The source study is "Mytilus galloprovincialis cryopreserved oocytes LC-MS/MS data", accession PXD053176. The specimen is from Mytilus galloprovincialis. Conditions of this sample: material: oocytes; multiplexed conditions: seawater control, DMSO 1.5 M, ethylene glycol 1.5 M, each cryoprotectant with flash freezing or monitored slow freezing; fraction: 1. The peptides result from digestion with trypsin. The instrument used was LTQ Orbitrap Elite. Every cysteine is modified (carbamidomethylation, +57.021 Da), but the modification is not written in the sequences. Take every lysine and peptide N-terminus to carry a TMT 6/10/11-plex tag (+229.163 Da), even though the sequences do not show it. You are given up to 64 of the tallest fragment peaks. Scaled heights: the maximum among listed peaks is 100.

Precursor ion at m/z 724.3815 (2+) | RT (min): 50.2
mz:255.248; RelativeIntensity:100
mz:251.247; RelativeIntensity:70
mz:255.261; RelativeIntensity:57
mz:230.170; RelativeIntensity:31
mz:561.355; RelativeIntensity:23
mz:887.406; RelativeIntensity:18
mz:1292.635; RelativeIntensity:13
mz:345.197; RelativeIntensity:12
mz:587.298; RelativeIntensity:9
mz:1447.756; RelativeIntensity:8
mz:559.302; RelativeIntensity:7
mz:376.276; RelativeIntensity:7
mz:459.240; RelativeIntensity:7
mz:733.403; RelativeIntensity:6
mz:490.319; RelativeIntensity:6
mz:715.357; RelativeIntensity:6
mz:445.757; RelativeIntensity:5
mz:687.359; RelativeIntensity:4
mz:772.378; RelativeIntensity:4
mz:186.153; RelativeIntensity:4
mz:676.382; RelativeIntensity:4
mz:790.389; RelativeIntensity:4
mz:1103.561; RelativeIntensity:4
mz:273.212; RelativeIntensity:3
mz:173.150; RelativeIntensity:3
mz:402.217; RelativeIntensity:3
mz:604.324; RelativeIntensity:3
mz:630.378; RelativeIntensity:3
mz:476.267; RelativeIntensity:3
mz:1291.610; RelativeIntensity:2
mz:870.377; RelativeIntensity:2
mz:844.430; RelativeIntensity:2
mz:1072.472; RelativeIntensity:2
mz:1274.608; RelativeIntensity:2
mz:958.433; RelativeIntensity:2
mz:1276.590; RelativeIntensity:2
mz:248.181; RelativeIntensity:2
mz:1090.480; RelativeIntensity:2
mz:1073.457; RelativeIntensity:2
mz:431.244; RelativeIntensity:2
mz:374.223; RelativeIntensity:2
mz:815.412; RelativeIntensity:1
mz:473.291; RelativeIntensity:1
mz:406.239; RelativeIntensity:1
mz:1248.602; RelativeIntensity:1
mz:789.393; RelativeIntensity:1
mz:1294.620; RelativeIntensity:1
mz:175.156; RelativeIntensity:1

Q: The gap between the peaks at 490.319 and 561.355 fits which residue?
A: Difference 71.036, in line with alanine (A) (residue mass 71.037).

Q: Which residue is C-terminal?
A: The residue is lysine (K).

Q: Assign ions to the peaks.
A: tag ion (230.17) | b1+ (345.20) | a2+ (374.22) | y1+ (376.28) | b2+ (402.22) | a3+ (431.24) | b3+ (459.24) | y2-NH3+ (473.29) | y2+ (490.32) | a4+ (559.30) | y3+ (561.36) | b4+ (587.30) | y4+ (676.38) | a5+ (687.36) | b5+ (715.36) | y5+ (733.40) | b6+ (772.38) | y6-NH3+ (844.43) | b7-NH3+ (870.38) | b7+ (887.41) | y9+ (1103.56) | precursor+ (1447.76)

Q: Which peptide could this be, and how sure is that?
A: DGGQQGN(+0.98)ANK
Conf.: near certain, 99%

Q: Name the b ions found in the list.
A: b1, b2, b3, b4, b5, b6 and b7.

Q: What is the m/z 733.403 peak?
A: Ion y5+ is the peak at m/z 733.403: the last 5 residues (GNANK), charge 1+.

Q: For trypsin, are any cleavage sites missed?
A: No.